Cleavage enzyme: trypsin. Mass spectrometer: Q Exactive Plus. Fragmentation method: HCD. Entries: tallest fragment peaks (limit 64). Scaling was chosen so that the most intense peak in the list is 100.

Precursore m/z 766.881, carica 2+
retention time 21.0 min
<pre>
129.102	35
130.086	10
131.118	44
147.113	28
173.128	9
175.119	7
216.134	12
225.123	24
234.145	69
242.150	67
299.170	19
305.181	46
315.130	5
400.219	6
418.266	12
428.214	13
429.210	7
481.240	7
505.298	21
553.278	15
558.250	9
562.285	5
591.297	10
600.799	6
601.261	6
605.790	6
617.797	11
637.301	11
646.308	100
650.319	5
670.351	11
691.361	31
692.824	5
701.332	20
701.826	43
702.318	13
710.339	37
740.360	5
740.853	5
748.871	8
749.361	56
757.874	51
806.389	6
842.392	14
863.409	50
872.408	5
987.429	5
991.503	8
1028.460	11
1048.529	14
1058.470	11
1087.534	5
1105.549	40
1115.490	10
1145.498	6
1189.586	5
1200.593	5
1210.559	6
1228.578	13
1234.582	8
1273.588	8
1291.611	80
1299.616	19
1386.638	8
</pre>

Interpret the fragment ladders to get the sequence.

A precursor at m/z 766.881 with charge 2+ means a neutral mass of 1531.747 Da.

y ions, from the C-terminus, starting at water plus a proton (19.018):
y1 147.113: +128.095 = K
y2 234.145: +87.032 = S
y3 305.181: +71.036 = A
y4 418.266: +113.085 = L/I
y5 505.298: +87.032 = S
y 691.361: +186.063 = a mass that would fit W, or A + D, or E + G
y 806.389: +115.028 = D
y 863.409: +57.020 = G
y 991.503: +128.094 = K
y 1048.529: +57.026 = G
y 1105.549: +57.020 = G
y 1234.582: +129.033 = E
y 1291.611: +57.029 = G
From: last y ion; to: whole peptide (MH+); difference: 241.14 = a mass that would fit L/I + Q

Here is the b series, read from the N-terminus and starting from a proton (1.007):
b2 242.150: +241.143 = a mass that would fit L/I + Q
b3 299.170: +57.020 = G
b4 428.214: +129.044 = E
b 670.351: +242.137 = a mass that would fit E + L/I, or K + N
b 842.392: +172.041 = a mass that would fit D + G
b 1028.460: +186.068 = a mass that would fit W, or A + D, or E + G
b 1115.490: +87.030 = S
b 1228.578: +113.088 = L/I
b 1299.616: +71.038 = A
b 1386.638: +87.022 = S
Taking water and the last b ion from MH+ leaves 128.11 = K

Sequence with mass gaps: [gap 241.143]GEGGKGD[gap 186.068]SLASK. Mass does not tell L from I, so L stands for either.

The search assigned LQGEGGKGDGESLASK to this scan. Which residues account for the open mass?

The gap of 241.143 is LQ, calculated 241.143.
The gap of 186.068 is GE, calculated 186.064.
The whole peptide comes to 1531.748 Da, against 1531.747 measured.

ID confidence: almost certain
Fragment annotation: 646.31: y14++, 1291.61: y14, 234.15: y2, 242.15: b2, 757.87: precursor-H2O++, 863.41: y9, 305.18: y3, 701.83: y15-NH3++, 1105.55: y12, 710.34: y15++, 129.10: y1-H2O, 691.36: y7, 147.11: y1, 225.12: b2-NH3, 505.30: y5, 701.33: y15-H2O++, 1299.62: b14, 299.17: b3, 553.28: y12++, 842.39: b9, 1048.53: y11, 428.21: b4, 1228.58: b13, 216.13: y2-H2O, 418.27: y4, 617.80: y13++, 670.35: b7, 637.30: y14-H2O++, 1028.46: b11, 130.09: y1-NH3, 1115.49: b12, 558.25: b12++, 1273.59: y14-H2O, 991.50: y10, 1386.64: b15, 1234.58: y13, 806.39: y8, 400.22: a4, 605.79: b13-H2O++, 1210.56: b13-H2O, 1087.53: y12-H2O, 315.13: internal-QGE